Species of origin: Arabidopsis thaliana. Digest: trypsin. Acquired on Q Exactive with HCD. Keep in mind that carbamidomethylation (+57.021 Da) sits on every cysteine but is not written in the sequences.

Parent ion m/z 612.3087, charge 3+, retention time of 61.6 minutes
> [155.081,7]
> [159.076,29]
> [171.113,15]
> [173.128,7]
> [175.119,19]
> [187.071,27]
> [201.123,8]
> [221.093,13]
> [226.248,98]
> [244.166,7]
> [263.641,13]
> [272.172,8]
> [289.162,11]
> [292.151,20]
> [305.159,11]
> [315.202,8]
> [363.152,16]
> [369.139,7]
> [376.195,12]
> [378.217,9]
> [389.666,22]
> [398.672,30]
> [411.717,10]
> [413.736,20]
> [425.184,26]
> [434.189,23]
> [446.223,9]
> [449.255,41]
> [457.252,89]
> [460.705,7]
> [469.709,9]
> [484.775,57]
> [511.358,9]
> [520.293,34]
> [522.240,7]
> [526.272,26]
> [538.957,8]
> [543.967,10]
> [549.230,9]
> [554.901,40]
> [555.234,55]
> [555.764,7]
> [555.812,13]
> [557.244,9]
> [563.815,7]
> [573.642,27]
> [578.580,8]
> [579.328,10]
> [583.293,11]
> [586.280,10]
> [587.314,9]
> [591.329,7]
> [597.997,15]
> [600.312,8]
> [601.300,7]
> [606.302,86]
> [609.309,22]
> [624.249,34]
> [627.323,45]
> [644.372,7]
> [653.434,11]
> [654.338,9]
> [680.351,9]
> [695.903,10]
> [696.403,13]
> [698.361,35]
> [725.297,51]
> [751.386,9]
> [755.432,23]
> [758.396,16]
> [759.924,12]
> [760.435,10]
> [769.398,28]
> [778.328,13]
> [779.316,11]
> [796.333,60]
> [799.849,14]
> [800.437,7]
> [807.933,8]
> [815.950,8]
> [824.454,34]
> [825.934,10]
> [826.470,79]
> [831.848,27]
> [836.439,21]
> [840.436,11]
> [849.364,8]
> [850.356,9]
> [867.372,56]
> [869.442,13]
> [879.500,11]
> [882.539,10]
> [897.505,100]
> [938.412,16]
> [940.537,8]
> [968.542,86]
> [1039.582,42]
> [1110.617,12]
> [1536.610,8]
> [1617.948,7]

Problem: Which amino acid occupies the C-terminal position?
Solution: That is arginine (R).

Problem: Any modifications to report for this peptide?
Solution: Yes. What should be reported: phosphorylation on S14.

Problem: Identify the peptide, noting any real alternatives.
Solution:
1. KGLIVDEAAAAATS(+79.97)PANR | 0.99

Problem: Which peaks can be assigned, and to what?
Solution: 175.119 y1 | 289.162 y2 | 457.252 y4 | 624.249 y5 | 725.297 y6 | 363.152 y6²⁺ | 796.333 y7 | 398.672 y7²⁺ | 867.372 y8 | 434.189 y8²⁺ | 938.412 y9 | 469.709 y9²⁺ | 511.358 b5 | 755.432 b7 | 378.217 b7²⁺ | 826.470 b8 | 413.736 b8²⁺ | 897.505 b9 | 449.255 b9²⁺ | 968.542 b10 | 484.775 b10²⁺ | 1039.582 b11 | 520.293 b11²⁺ | 1110.617 b12 | 555.812 b12²⁺ | 526.272 y5-H3PO4 | 263.641 y5-H3PO4²⁺ | 627.323 y6-H3PO4 | 698.361 y7-H3PO4 | 778.328 y7-H2O | 779.316 y7-NH3 | 389.666 y7-H2O²⁺ | 769.398 y8-H3PO4 | 849.364 y8-H2O | 425.184 y8-H2O²⁺ | 840.436 y9-H3PO4 | 460.705 y9-H2O²⁺ | 879.500 b9-H2O | 606.302 precursor-H2O³⁺ | 171.113 GL internal

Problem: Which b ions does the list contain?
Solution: b5, b7, b8, b9, b10, b11 and b12.

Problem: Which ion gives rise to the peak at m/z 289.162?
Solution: Ion y2 is the peak at m/z 289.162: the last 2 residues (NR), charge 1+.

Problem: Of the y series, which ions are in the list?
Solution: y1, y2, y4, y5, y6, y7, y8 and y9.